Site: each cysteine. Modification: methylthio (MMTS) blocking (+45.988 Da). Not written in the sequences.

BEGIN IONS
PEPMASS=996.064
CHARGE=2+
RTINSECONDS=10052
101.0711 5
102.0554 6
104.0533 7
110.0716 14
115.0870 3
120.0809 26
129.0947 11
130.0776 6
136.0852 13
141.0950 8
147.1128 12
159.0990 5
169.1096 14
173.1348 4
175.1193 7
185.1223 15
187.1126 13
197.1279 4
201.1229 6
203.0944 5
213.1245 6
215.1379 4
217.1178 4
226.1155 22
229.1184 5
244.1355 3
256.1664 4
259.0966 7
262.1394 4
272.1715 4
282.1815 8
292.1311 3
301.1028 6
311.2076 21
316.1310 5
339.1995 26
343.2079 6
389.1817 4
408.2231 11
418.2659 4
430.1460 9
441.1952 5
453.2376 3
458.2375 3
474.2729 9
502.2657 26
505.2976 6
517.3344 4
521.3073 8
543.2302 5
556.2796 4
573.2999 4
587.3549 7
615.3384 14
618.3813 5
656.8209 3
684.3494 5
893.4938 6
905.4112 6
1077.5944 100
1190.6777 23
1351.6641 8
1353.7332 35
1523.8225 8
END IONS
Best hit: VSLPAGIYIPSFGALTGSLK
Confidence in the match: 0.90
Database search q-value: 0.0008
Protein: Apolipoprotein B (APOB, A0A8V0XV56)
Protein positions: 3865-3884
Order not fixed by the main ion series: V1-I7, P10-A14, T16-L19
Fragment ions: 120.0809 immonium F; 147.1128 y1; 282.1815 b3-H2O; 292.1311 internal-SFG; 339.1995 internal-LPAG; 389.1817 internal-PSFG; 502.2657 internal-PAGIY; 505.2976 y5; 573.2999 internal-PSFGAL; 618.3813 y6; 1077.5944 y11; 1190.6777 y12; 1353.7332 y13

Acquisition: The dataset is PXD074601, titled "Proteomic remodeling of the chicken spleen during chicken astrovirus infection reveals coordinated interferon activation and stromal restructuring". Source species: Gallus gallus. Experimental condition: strain: specific-pathogen-free White Leghorn; material: spleen; time: 4 days post-infection. The digest was prepared with trypsin. The experiment used Q Exactive as its mass spectrometer.